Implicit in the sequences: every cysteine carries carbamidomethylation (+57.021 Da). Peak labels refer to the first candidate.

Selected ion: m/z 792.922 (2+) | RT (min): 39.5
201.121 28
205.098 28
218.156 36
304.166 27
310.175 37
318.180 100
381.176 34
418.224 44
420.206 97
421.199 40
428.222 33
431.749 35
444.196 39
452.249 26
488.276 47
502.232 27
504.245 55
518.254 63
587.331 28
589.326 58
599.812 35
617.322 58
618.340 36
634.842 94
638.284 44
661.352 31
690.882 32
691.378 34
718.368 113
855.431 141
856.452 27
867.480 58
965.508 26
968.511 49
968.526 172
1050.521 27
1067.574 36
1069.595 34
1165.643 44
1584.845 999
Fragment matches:
y4	420.21
y7 +AAV	661.35
y8 +G	718.37
y9 +H	855.43
y9^2+	428.22
y10 +L	968.51
y11 +V	1067.57
y14^2+ +LAE	690.88
b2 +GF	205.10
b3 +L	318.18
b5 +AE	518.25
b6 +V	617.32
b8 +LH	867.48
b12	1165.64
y2-NH3	201.12
y14^2+ 13C	691.38
Putative peptide: GFLAEVLHGAAVSDAK
Assignment confidence: firm
Modified residues: none
Theoretical neutral mass: 1583.8308 Da
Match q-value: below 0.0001
Protein's organism: Caulobacter vibrioides

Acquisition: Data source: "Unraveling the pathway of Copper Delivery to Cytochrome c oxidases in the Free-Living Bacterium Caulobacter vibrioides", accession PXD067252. The sample was taken from Caulobacter vibrioides NA1000. Sample conditions: strain: NA1000; material: whole cells. The proteins underwent trypsin digestion. MS instrument: timsTOF Pro.